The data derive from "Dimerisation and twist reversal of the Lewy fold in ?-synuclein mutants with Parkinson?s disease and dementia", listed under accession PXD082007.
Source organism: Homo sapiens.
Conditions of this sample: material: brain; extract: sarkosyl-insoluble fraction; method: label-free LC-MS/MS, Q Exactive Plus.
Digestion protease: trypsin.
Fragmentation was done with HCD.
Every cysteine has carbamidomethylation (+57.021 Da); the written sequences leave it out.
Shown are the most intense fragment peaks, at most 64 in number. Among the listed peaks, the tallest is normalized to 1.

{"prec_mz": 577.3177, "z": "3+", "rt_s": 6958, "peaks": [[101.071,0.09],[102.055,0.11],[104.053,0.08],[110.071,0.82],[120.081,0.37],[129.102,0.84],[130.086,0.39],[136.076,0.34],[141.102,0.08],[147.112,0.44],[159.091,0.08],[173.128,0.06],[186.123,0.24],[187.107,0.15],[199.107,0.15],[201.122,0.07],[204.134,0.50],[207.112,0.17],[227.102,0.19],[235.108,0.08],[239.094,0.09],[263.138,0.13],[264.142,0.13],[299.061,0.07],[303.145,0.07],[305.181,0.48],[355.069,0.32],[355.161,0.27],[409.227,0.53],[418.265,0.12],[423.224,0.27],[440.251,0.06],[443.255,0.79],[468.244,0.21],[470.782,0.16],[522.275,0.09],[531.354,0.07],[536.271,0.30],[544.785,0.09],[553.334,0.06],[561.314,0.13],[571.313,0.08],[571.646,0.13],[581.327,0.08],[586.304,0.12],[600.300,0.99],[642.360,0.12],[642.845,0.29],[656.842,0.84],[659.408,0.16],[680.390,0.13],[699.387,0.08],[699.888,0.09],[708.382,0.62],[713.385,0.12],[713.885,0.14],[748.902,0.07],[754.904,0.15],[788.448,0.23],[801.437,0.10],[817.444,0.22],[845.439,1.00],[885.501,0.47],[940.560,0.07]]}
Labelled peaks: 147.112: y_1 +K, 204.134: y_2 +G, 305.181: y_3 +T, 418.265: y_4 +I, 531.354: y_5 +L, 659.408: y_6 +Q, 788.448: y_7 +E, 885.501: y_8 +P, 443.255: y_8 2+, 561.314: b_4, 708.382: b_5 +F, 845.439: b_6 +H, 423.224: b_6 2+, 536.271: b_8 2+ +PE, 600.300: b_9 2+ +Q, 656.842: b_10 2+ +L, 713.385: b_11 2+ +I, 129.102: y_1-H2O, 130.086: y_1-NH3, 186.123: y_2-H2O, 187.107: y_2-NH3, 201.122: y_4-NH3 2+, 303.145: b_2-NH3, 754.904: b_12-H2O 2+, 680.390: a_5, 817.444: a_6, 571.313: precursor-H2O 3+, 571.646: precursor-NH3 3+, 199.107: PE-CO internal, 227.102: PE internal, 355.161: PEQ internal, 468.244: PEQL internal, 581.327: PEQLI internal, 101.071: immonium Q, 102.055: immonium E, 110.071: immonium H, 120.081: immonium F, 136.076: immonium Y, 713.885: b_11 2+ isotope
Leading candidate: YRQLFHPEQLITGK
Est. probability: 80%
Next best: YRQIFHPEQLITGK - 15%
These differ only by I and L, which have the same mass.
Neutral mass: 1728.931 Da